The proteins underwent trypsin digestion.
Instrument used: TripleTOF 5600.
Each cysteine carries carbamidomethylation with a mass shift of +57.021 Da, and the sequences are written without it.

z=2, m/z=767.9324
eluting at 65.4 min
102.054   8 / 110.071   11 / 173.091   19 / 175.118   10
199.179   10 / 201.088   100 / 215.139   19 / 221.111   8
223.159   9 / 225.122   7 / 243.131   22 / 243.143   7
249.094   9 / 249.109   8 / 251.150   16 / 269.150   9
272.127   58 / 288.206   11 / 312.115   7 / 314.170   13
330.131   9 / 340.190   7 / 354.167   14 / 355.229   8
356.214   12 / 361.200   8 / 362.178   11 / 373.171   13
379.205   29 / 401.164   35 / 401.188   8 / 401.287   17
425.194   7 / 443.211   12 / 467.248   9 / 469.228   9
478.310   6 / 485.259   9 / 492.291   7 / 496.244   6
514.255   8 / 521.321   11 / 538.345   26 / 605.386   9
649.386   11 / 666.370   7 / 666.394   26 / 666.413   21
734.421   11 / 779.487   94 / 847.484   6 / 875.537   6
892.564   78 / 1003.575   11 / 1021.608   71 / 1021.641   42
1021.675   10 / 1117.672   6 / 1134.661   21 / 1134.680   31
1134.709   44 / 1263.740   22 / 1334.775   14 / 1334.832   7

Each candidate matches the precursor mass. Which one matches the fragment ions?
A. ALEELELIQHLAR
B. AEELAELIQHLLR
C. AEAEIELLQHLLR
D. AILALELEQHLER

Candidate C: AEAEIELLQHLLR. Looking at matched b and y ions, we get 3 for A, 13 for B, 15 for C and 1 for D.

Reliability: 99%
Identified fragments: 175.118 (y1) | 288.206 (y2) | 401.287 (y3) | 538.345 (y4) | 666.413 (y5) | 779.487 (y6) | 892.564 (y7) | 1021.608 (y8) | 1134.709 (y9) | 1263.740 (y10) | 1334.775 (y11) | 201.088 (b2) | 272.127 (b3) | 401.164 (b4) | 514.255 (b5) | 521.321 (y4-NH3) | 649.386 (y5-NH3) | 875.537 (y7-NH3) | 1117.672 (y9-NH3) | 496.244 (b5-H2O) | 173.091 (a2) | 373.171 (a4) | 215.139 (int(EI-CO)) | 225.122 (int(EI-H2O)) | 243.131 (int(EI)) | 251.150 (int(HL)) | 314.170 (int(AEI)) | 330.131 (int(EAE)) | 356.214 (int(IEL)) | 443.211 (int(EAEI)) | 485.259 (int(EIEL)) | 492.291 (int(LLQH)) | 102.054 (immonium E) | 110.071 (immonium H)